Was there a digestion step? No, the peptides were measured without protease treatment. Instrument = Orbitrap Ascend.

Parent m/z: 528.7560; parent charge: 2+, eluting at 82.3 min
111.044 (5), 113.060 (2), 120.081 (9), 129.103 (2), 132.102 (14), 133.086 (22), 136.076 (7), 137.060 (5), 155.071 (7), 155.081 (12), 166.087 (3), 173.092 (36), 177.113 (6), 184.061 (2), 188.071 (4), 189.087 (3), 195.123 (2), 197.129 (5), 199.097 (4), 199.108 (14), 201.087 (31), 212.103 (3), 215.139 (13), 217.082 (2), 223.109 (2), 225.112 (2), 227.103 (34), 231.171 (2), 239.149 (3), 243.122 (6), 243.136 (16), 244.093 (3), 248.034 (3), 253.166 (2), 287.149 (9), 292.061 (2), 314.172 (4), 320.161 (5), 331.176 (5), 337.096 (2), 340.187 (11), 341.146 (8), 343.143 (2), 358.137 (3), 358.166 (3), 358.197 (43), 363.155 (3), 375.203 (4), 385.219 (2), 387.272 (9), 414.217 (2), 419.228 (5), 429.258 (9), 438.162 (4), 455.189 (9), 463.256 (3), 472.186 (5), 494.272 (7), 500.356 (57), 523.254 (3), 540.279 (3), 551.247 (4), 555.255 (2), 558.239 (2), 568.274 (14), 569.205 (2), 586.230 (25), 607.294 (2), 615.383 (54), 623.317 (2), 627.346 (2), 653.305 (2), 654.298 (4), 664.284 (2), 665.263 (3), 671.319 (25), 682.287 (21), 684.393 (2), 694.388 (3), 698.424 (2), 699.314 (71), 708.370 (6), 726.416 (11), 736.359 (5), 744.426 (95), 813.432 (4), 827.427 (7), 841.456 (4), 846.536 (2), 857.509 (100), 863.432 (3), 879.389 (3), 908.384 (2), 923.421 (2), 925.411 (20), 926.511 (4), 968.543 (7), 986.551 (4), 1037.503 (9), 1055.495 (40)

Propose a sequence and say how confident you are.
MPNENIPEL, confident, 99%

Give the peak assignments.
y1 at 132.102 | y2-18 at 243.136 | y3-18 at 340.187 | internal PNE at 341.146 | b3 at 343.143 | internal NEN at 358.137 | y3 at 358.197 | internal PNEN at 455.189 | b4 at 472.186 | internal PNENI at 568.274 | b5-17 at 569.205 | b5 at 586.230 | a6 at 671.319 | b6-17 at 682.287 | b6 at 699.314 | b8-17 at 908.384 | b8 at 925.411
Probable co-eluting peptide: AEIEDIRVL/2 at m/z 529.30, with b2 at 201.087 | y2 at 231.171 | b3 at 314.172 | y3 at 387.272 | y4 at 500.356 | b5 at 558.239 | y5 at 615.383 | y6 at 744.426 | b7 at 827.427 | y7 at 857.509 | y8 at 986.551